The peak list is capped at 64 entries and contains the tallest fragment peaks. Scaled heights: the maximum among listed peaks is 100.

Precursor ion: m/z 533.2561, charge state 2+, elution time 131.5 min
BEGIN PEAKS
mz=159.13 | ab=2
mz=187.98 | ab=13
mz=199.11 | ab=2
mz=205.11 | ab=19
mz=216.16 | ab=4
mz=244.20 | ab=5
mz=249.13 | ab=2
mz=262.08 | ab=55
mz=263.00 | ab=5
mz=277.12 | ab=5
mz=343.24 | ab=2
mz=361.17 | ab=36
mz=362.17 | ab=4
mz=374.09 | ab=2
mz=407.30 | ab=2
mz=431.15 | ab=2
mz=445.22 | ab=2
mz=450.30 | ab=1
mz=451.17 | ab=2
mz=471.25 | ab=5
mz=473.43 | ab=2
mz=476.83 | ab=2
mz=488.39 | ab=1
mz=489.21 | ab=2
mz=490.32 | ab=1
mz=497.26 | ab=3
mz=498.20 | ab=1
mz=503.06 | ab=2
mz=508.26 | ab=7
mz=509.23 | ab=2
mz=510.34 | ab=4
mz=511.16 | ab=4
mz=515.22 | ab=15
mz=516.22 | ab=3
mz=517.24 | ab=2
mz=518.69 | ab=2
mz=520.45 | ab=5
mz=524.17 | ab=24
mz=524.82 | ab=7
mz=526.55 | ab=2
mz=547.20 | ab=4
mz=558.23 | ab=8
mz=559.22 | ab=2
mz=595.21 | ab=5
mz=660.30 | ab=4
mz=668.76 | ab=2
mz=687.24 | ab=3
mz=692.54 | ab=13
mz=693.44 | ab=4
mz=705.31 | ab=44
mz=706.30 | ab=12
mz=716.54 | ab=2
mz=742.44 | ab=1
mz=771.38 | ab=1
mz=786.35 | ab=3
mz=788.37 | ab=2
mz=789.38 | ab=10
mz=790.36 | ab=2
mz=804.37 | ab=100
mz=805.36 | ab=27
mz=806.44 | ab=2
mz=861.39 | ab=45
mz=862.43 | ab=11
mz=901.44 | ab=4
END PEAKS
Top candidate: FEPPSFVGW
Probability: 99%
Modifications: none | Monoisotopic mass: 1064.4967 Da | Mass error: +0.9 ppm | Bond coverage: 7 of 8 | Neutral mass: 1064.498 Da | Termini: one end was not made by the enzyme | Stretches of unproven order: F1-E2
Annotated peaks: b_7 at 804.37 | y_2 at 262.08 | b_8 at 861.39 | b_6 at 705.31 | y_3 at 361.17 | b_7 iso1 at 805.36 | precursor-H2O++ at 524.17 | y_1 at 205.11 | b_6 iso1 at 706.30 | b_8 iso1 at 862.43 | y_7 at 789.38 | b_5 at 558.23 | y_4 at 508.26 | y_2-H2O at 244.20 | b_4 at 471.25 | y_5 at 595.21 | b_2 at 277.12 | y_3 iso1 at 362.17 | b_7-H2O at 786.35 | b_6-H2O at 687.24 | b_3 at 374.09 | a_2 at 249.13 | y_4 iso1 at 509.23 | b_5 iso1 at 559.22 | y_7 iso1 at 790.36

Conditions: The sample under study is from Homo sapiens. Sample details: method: Orbitrap Fusion Lumos, chymotrypsin digest, CID. Digestion: chymotrypsin. Fragmented using CID. Low-resolution MS/MS; allow 0.5 m/z on fragment masses.